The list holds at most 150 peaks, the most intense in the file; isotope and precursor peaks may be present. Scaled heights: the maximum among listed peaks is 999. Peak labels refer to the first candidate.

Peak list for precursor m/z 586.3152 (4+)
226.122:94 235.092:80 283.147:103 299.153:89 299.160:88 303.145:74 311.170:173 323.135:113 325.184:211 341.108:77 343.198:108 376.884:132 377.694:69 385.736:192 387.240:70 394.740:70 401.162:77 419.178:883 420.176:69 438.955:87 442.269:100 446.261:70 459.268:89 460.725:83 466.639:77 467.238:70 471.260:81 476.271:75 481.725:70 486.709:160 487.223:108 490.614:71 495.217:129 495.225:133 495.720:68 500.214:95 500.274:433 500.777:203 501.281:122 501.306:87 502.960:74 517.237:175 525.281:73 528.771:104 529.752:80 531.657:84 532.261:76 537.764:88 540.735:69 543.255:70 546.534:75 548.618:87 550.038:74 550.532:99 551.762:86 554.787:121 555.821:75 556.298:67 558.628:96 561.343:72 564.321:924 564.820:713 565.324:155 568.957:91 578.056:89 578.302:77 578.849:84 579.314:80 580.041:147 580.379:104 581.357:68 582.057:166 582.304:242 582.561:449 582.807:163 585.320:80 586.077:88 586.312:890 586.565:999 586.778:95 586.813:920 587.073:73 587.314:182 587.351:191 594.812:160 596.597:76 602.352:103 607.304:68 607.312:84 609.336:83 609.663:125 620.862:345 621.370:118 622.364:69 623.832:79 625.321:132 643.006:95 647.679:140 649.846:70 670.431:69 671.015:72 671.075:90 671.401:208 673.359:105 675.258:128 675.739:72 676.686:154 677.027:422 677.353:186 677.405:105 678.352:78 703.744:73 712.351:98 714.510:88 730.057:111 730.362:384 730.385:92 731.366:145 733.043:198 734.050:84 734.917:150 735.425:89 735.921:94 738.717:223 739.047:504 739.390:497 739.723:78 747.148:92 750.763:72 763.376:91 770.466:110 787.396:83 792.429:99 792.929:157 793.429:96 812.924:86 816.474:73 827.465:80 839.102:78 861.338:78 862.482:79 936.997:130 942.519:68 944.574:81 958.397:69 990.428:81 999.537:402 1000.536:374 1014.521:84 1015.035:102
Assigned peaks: 303.145: y_2 +FH, 671.401: y_5 +VRL, 770.466: y_6 +V, 385.736: y_6++, 942.519: y_8 +GD, 999.537: y_9 +G, 500.274: y_9++, 564.321: y_10++ +K, 620.862: y_11++ +L, 677.405: y_12++ +I, 734.917: y_13++ +D, 792.429: y_14++ +D, 609.336: y_16+++ +NK, 647.679: y_17+++ +D, 1014.521: y_18++ +S, 676.686: y_18+++, 738.717: y_19+++ +W, 517.237: b_4, 495.217: b_8++, 551.762: b_9++ +I, 643.006: b_17+++, 500.214: b_4-NH3, 486.709: b_8-NH3++, 543.255: b_9-NH3++, 582.057: p-NH3++++, 586.312: p++++, 495.720: b_8++ isotope, 500.777: y_9++ isotope, 501.281: y_9++ 2nd isotope, 564.820: y_10++ isotope, 565.324: y_10++ 2nd isotope, 582.304: p-NH3++++ isotope, 586.565: p++++ isotope, 586.813: p++++ 2nd isotope, 739.047: y_19+++ isotope, 792.929: y_14++ isotope, 793.429: y_14++ 2nd isotope, 1000.536: y_9 isotope
Sequences that fit:
* KWSDNKDDILKGGDVVRLFH, probability 0.99
Elemental formula: C105H164N30O31
Theoretical neutral mass: 2341.2179 Da
Mass error: +5.9 ppm
Matched intensity: 44%
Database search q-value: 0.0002
From protein: Inositol 1,4,5-trisphosphate-gated calcium channel ITPR1 (Itpr1, P11881)
Neutral mass: 2341.232 Da
Residues the ladder does not order: N5-K6, G13-D14, V16-R17, F19-H20

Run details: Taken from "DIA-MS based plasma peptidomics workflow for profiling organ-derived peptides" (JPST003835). Organism(s): Mus musculus. Sample details: material: cerebellum; extract: endogenous peptide extract. No protease step here; the peptides were measured undigested. Which instrument? timsTOF HT.